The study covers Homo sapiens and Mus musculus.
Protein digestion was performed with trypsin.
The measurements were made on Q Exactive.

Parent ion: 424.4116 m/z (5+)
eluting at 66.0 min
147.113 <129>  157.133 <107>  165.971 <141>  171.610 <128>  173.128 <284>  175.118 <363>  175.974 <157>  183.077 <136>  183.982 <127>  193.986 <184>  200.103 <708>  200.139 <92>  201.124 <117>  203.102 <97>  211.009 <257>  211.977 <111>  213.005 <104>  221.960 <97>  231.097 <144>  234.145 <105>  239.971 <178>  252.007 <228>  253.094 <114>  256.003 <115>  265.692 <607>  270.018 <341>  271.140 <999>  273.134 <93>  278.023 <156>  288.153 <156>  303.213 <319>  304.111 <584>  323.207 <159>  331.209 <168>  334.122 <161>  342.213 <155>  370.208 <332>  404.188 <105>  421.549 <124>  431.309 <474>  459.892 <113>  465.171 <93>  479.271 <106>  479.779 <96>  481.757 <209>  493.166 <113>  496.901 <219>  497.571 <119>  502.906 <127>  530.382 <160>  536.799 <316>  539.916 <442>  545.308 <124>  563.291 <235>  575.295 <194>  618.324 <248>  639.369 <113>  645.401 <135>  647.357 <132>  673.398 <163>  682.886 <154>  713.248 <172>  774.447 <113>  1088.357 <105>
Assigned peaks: y1 175.118 | y2 303.213 | y3 431.309 | y4 530.382 | y4++ 265.692 | y5 645.401 | y5++ 323.207 | y6 774.447 | y8++ 481.757 | y9++ 563.291 | y10+++ 421.549 | y11+++ 459.892 | y12+++ 502.906 | b2 200.103 | b3 271.140 | b4 370.208 | b2-NH3 183.077 | a4 342.213 | int(DH) 253.094
Best candidate: AQAVLEEDHYGMEDVKKR [0.99]
Modifications: none; Elemental formula: C90H144N26O31S; Calculated monoisotopic mass: 2117.0212 Da; Cleavages seen: 14 of 17; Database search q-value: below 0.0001; Neutral mass: 2117.022 Da